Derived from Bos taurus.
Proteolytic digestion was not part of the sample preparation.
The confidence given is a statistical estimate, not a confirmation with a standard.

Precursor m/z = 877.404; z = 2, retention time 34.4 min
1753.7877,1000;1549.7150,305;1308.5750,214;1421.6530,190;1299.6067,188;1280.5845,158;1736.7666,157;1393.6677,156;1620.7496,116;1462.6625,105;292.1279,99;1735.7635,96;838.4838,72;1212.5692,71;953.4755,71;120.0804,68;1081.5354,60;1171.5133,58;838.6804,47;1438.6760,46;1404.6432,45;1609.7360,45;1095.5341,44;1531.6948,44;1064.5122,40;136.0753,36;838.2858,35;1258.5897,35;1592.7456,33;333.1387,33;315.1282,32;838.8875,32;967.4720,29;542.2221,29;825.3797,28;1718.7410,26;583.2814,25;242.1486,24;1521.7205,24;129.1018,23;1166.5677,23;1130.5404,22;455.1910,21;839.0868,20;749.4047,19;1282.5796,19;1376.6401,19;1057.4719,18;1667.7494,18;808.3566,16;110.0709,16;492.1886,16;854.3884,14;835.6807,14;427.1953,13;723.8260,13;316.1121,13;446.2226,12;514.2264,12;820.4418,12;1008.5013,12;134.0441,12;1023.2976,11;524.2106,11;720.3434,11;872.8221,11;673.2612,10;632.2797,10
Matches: {"SGFYSMQKQNHLQAD": 0.99}
Formula: C75H112N22O25S
Monoisotopic mass: 1752.7890 Da
Intensity explained: 78%
Backbone bonds with an ion: 13 of 14
Species: Bos taurus
Neutral mass: 1752.793 Da
Assigned peaks: imm. H 110.0709 | imm. F 120.0804 | y1 134.0441 | imm. Y 136.0753 | int(LQ) 242.1486 | b3 292.1279 | y3-H2O 315.1282 | y3-NH3 316.1121 | y3 333.1387 | a4 427.1953 | y4 446.2226 | b4 455.1910 | a5 514.2264 | b5-H2O 524.2106 | b5 542.2221 | y5 583.2814 | b6 673.2612 | y7-NH3 808.3566 | y7 825.3797 | y8 953.4755 | b9 1057.4719 | y9-NH3 1064.5122 | y9 1081.5354 | b10 1171.5133 | y10 1212.5692 | a11 1280.5845 | y11-NH3 1282.5796 | y11 1299.6067 | b11 1308.5750 | a12 1393.6677 | b12 1421.6530 | y12 1462.6625 | a13 1521.7205 | b13-H2O 1531.6948 | b13 1549.7150 | y13 1609.7360 | b14 1620.7496 | precursor 1753.7877